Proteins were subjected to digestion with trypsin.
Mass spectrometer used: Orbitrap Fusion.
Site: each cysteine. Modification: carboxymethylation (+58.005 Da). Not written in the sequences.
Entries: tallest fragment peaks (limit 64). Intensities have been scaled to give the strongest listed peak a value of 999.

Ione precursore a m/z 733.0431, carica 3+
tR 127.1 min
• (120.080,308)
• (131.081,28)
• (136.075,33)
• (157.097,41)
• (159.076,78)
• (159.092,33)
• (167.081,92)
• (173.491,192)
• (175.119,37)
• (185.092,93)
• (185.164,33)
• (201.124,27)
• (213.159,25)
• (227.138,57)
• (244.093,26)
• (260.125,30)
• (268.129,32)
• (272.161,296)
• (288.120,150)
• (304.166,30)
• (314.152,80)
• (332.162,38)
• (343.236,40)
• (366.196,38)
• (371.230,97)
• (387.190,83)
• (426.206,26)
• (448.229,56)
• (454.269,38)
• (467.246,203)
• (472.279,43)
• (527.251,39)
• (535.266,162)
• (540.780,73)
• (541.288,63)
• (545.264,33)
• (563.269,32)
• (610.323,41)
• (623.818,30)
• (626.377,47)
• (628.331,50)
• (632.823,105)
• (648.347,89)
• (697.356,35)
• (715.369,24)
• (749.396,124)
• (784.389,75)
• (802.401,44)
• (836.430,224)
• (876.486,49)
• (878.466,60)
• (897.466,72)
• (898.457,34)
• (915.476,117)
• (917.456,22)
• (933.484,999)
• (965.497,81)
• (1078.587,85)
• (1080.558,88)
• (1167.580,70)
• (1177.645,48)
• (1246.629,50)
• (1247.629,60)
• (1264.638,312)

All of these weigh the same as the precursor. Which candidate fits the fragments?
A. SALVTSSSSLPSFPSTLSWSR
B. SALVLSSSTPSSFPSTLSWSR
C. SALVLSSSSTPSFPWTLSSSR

A = SALVTSSSSLPSFPSTLSWSR.

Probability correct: 99%
Fragment matches: F immonium = 120.080, a(2) = 131.081, int. PS-CO = 157.097, b(2) = 159.076, W immonium = 159.092, int. PS-H2O = 167.081, y(1) = 175.119, int. PS = 185.092, int. LV-CO = 185.164, int. VT = 201.124, int. LV = 213.159, b(3) = 272.161, int. PSF-H2O = 314.152, int. PSF = 332.162, a(4) = 343.236, y(6)-H2O^2 = 366.196, b(4) = 371.230, y(3) = 448.229, b(5)-H2O = 454.269, y(8)^2 = 467.246, b(5) = 472.279, y(4) = 535.266, y(9)^2 = 540.780, y(11)-H2O^2 = 623.818, b(7)-H2O = 628.331, y(11)^2 = 632.823, y(5) = 648.347, b(8)-H2O = 715.369, y(6) = 749.396, b(9)-H2O = 802.401, y(7) = 836.430, b(10)-H2O = 915.476, b(10) = 933.484, y(9) = 1080.558, y(10) = 1167.580, b(13)-H2O = 1246.629, y(11)-NH3 = 1247.629, b(13) = 1264.638